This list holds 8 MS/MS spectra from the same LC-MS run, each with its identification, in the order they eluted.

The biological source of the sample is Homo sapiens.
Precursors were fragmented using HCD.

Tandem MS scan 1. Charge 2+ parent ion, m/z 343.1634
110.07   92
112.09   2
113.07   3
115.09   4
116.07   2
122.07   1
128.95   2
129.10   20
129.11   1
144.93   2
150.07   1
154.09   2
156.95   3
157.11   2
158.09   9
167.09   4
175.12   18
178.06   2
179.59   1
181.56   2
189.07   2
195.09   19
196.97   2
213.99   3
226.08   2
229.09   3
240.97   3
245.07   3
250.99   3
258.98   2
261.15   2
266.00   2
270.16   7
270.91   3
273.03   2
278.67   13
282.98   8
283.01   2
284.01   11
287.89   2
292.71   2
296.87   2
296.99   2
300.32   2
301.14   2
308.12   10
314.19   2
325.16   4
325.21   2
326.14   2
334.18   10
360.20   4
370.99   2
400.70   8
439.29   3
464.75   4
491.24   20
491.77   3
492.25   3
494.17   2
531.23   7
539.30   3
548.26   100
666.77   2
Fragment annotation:
  175.12 y1
  360.20 y3
  491.24 y4
  548.26 y5
  195.09 b2
  157.11 y1-H2O
  158.09 y1-NH3
  531.23 y5-NH3
  308.12 b3-H2O
  167.09 a2
  189.07 internal-GM
  110.07 immonium H
  112.09 immonium R-NH3
Potential peptides:
1. HGMQGR - 85%
Calculated mass: 684.3126 Da | Error: -0.5 ppm | Residues whose order the peaks leave open: Q4-G5

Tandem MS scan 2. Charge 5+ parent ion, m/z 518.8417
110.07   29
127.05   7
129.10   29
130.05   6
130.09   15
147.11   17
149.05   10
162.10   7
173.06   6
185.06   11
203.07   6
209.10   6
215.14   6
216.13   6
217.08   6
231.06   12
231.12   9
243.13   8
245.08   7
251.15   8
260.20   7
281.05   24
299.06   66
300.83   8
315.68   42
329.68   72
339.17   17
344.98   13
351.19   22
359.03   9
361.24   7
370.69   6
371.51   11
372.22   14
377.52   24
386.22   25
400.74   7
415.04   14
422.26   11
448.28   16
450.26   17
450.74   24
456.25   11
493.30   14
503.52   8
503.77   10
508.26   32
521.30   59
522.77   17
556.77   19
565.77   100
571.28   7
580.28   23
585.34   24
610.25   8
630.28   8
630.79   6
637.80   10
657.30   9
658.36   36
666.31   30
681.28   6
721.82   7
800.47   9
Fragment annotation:
  147.11 y1
  260.20 y2
  361.24 y3
  448.28 y4
  585.34 y5
  800.47 y7
  400.74 y7++
  522.77 y9++
  580.28 y10++
  637.80 y11++
  666.31 y12++
  351.19 b3
  450.26 b4
  521.30 b5
  658.36 b6
  329.68 b6++
  386.22 b7++
  450.74 b8++
  300.83 b8+++
  508.26 b9++
  339.17 b9+++
  565.77 b10++
  377.52 b10+++
  129.10 y1-H2O
  130.09 y1-NH3
  456.25 y8-H2O++
  571.28 y10-H2O++
  657.30 y12-H2O++
  721.82 y13-H2O++
  556.77 b10-H2O++
  422.26 a4
  493.30 a5
  173.06 internal-GD
  203.07 internal-DD-CO
  209.10 internal-AH
  215.14 internal-TL
  216.13 internal-SK
  217.08 internal-ES
  231.06 internal-DD
  243.13 internal-LE
  245.08 internal-ED
  251.15 internal-HL
  110.07 immonium H
Potential peptides:
1. RGHVAHLEDDEGDDDESKHSTLK - 99%
Calculated mass: 2589.1692 Da | Error: +1.1 ppm | Residues whose order the peaks leave open: R1-H3, D15-E16, S17-K18

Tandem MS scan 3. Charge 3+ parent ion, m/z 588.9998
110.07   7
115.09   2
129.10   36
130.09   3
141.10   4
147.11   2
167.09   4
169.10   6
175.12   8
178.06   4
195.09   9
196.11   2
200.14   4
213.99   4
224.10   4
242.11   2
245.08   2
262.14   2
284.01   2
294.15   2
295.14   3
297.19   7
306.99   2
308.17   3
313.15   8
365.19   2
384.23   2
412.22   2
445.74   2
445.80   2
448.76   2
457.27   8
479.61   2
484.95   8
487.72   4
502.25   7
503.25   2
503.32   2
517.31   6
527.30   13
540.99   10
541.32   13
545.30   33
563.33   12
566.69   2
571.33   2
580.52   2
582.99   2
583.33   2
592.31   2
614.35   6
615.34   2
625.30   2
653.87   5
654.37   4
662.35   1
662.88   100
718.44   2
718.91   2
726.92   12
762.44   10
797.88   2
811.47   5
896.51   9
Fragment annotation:
  175.12 y1
  563.33 y5
  457.27 y8++
  614.35 y11++
  662.88 y12++
  726.92 y13++
  762.44 y14++
  540.99 y15+++
  242.11 b3
  313.15 b4
  896.51 y8-NH3
  448.76 y8-NH3++
  653.87 y12-H2O++
  654.37 y12-NH3++
  224.10 b3-H2O
  295.14 b4-H2O
  582.99 parent-H2O+++
  141.10 internal-PA-CO
  169.10 internal-PA
  200.14 internal-AK
  297.19 internal-PAK
  384.23 internal-SPAK
  412.22 internal-PSQV
  541.32 y15+++ 13C
Potential peptides:
1. GSPAKPSQVPPRPPPPR - 90%
Calculated mass: 1763.9795 Da | Error: -1.1 ppm | Residues whose order the peaks leave open: G1-S2, S7-V9, P10-R12

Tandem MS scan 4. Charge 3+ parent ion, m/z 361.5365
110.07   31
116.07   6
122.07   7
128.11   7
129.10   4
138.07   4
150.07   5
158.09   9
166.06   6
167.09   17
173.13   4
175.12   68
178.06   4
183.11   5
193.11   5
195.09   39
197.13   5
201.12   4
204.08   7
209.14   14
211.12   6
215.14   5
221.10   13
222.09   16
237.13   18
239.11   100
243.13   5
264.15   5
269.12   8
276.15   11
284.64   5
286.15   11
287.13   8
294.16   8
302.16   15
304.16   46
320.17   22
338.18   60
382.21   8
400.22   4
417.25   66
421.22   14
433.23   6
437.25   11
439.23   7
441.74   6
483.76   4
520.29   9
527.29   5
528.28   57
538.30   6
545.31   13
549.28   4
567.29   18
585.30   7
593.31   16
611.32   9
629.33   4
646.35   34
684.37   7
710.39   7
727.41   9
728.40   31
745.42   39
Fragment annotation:
  175.12 y1
  304.16 y2
  417.25 y3
  545.31 y4
  646.35 y5
  745.42 y6
  441.74 y7++
  201.12 b2
  338.18 b3
  437.25 b4
  538.30 b5
  158.09 y1-NH3
  286.15 y2-H2O
  287.13 y2-NH3
  400.22 y3-NH3
  527.29 y4-H2O
  528.28 y4-NH3
  264.15 y4-H2O++
  629.33 y5-NH3
  727.41 y6-H2O
  728.40 y6-NH3
  433.23 y7-NH3++
  483.76 y8-NH3++
  183.11 b2-H2O
  320.17 b3-H2O
  520.29 b5-H2O
  173.13 a2
  209.14 internal-HV-CO
  211.12 internal-TH-CO
  215.14 internal-LE-CO
  221.10 internal-TH-H2O
  237.13 internal-HV
  239.11 internal-TH
  243.13 internal-LE
  439.23 internal-THVT
  110.07 immonium H
Potential peptides:
1. VTHVTQLER - 99%
Calculated mass: 1081.5880 Da | Error: -0.3 ppm | Residues whose order the peaks leave open: V1-T2

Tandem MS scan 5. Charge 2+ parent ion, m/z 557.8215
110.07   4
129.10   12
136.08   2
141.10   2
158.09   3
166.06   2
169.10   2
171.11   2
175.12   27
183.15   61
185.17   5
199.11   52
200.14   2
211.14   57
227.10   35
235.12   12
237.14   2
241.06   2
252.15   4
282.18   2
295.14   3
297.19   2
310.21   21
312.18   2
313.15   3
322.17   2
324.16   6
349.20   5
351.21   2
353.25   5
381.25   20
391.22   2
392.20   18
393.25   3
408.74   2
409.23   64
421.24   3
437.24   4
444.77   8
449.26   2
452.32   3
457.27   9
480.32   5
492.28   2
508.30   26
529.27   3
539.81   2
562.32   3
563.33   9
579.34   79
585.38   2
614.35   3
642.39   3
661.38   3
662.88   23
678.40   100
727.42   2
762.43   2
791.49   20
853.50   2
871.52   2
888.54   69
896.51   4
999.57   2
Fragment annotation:
  175.12 y1
  312.18 y2
  409.23 y3
  508.30 y4
  579.34 y5
  678.40 y6
  791.49 y7
  888.54 y8
  444.77 y8++
  227.10 b2
  324.16 b3
  437.24 b4
  158.09 y1-NH3
  391.22 y3-H2O
  392.20 y3-NH3
  661.38 y6-NH3
  871.52 y8-NH3
  999.57 y9-H2O
  199.11 a2
  171.11 internal-VA
  183.15 internal-PL-CO
  211.14 internal-PL
  235.12 internal-PH
  310.21 internal-PLV
  381.25 internal-PLVA
  480.32 internal-PLVAV
  110.07 immonium H
Potential peptides:
1. PEPLVAVPHR - 99%
Calculated mass: 1113.6295 Da | Error: -0.9 ppm | Residues whose order the peaks leave open: P1-E2

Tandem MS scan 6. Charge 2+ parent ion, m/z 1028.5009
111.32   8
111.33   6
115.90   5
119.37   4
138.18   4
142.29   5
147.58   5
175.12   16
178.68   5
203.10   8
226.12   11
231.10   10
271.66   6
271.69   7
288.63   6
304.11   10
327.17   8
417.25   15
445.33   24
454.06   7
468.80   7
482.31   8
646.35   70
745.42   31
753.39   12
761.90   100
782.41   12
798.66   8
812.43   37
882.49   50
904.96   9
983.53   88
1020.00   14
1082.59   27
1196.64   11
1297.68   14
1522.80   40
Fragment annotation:
  175.12 y1
  417.25 y3
  646.35 y5
  745.42 y6
  882.49 y7
  983.53 y8
  1082.59 y9
  1196.64 y10
  1297.68 y11
  1522.80 y13
  761.90 y13++
  812.43 y14++
  231.10 b2
  753.39 y13-NH3++
  203.10 a2
  1020.00 parent-NH3++
  226.12 internal-PQ
  304.11 internal-SDT
  327.17 internal-TPQ
Potential peptides:
1. TESDTPQTNVTHVTQLER - 99%
Calculated mass: 2054.9869 Da | Error: +0.2 ppm | Residues whose order the peaks leave open: T1-E2, S3-D4, P6-Q7, T14-Q15, L16-E17

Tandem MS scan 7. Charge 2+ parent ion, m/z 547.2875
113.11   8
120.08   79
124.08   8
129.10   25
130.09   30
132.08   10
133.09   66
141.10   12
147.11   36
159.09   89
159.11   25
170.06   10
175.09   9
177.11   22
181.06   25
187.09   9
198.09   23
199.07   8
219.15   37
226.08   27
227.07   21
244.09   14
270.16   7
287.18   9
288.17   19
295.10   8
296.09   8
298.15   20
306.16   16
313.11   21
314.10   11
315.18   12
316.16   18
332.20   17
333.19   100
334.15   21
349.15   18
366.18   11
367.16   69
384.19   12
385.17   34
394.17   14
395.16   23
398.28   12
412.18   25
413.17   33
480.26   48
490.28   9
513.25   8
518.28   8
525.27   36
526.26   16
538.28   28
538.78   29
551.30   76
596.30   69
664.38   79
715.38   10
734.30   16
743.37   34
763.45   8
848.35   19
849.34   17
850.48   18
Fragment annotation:
  147.11 y1
  333.19 y2
  480.26 y3
  551.30 y4
  664.38 y5
  763.45 y6
  850.48 y7
  244.09 b2
  129.10 y1-H2O
  130.09 y1-NH3
  315.18 y2-H2O
  316.16 y2-NH3
  226.08 b2-H2O
  227.07 b2-NH3
  313.11 b3-H2O
  314.10 b3-NH3
  412.18 b4-H2O
  413.17 b4-NH3
  525.27 b5-H2O
  596.30 b6-H2O
  743.37 b7-H2O
  538.28 parent-H2O++
  306.16 internal-FW-CO
  332.20 internal-LAF
  334.15 internal-FW
  518.28 internal-LAFW
  120.08 immonium F
  159.09 immonium W
  538.78 parent-H2O++ 13C
Potential peptides:
1. QDSVLAFWK - 99%
Calculated mass: 1092.5604 Da | Error: +0.0 ppm | Residues whose order the peaks leave open: Q1-D2

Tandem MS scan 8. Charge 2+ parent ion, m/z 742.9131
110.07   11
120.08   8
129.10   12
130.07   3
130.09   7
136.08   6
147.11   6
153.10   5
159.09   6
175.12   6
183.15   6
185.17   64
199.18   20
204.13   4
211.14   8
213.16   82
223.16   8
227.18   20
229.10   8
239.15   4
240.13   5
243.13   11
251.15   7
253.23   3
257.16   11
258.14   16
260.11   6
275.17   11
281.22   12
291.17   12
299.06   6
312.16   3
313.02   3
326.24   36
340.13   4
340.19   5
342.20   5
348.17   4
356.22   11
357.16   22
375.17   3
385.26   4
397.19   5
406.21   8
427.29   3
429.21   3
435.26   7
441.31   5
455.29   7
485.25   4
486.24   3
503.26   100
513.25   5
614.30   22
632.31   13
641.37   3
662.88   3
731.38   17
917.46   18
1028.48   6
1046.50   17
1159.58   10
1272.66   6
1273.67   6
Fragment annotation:
  147.11 y1
  275.17 y2
  406.21 y3
  503.26 y4
  632.31 y5
  731.38 y6
  917.46 y7
  1046.50 y8
  1159.58 y9
  1272.66 y10
  213.16 b2
  326.24 b3
  129.10 y1-H2O
  130.09 y1-NH3
  257.16 y2-H2O
  258.14 y2-NH3
  485.25 y4-H2O
  486.24 y4-NH3
  614.30 y5-H2O
  1028.48 y8-H2O
  185.17 a2
  199.18 internal-LL-CO
  227.18 internal-LL
  229.10 internal-PM
  243.13 internal-LE
  260.11 internal-MQ
  356.22 internal-LLE
  357.16 internal-PMQ
  429.21 internal-LEW
  455.29 internal-VLLE
  159.09 immonium W
  1273.67 y10 13C
Potential peptides:
1. IVLLEWVEPMQK - 99%
Calculated mass: 1483.8109 Da | Error: +0.5 ppm | Residues whose order the peaks leave open: I1-V2